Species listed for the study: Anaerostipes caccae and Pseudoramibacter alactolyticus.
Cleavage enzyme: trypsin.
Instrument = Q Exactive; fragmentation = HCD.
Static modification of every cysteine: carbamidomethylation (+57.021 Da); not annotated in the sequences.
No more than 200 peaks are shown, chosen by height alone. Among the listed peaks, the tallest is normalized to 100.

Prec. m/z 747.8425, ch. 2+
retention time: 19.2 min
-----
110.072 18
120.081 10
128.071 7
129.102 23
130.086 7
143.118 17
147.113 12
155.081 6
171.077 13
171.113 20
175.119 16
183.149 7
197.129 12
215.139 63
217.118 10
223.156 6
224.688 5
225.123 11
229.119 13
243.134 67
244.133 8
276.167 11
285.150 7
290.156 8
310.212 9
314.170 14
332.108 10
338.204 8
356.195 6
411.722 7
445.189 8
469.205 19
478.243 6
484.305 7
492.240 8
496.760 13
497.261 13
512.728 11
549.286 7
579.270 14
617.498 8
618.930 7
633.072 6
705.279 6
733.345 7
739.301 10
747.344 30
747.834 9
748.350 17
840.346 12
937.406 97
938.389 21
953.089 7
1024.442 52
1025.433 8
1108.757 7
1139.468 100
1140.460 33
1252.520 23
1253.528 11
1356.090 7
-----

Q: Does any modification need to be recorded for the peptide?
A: Negative.

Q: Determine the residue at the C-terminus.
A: Arginine, i.e. R.

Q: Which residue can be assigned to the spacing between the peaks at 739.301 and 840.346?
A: A residue mass of 101.048, that of threonine (T), matches the observed gap of 101.045.

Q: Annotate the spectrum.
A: 175.119 y1 +R | 276.167 y2 +T | 492.240 y4 +SE | 579.270 y5 +S | 739.301 y6 +C | 840.346 y7 +T | 937.406 y8 +P | 469.205 y8++ | 1024.442 y9 +S | 512.728 y9++ | 1139.468 y10 +D | 243.134 b2 +EL | 225.123 b2-H2O | 338.204 b3-H2O | 215.139 a2 | 229.119 int. ID

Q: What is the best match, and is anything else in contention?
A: ELIDSPTCSSETR, 0.99

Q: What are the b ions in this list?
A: b2.

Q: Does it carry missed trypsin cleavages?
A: It has none.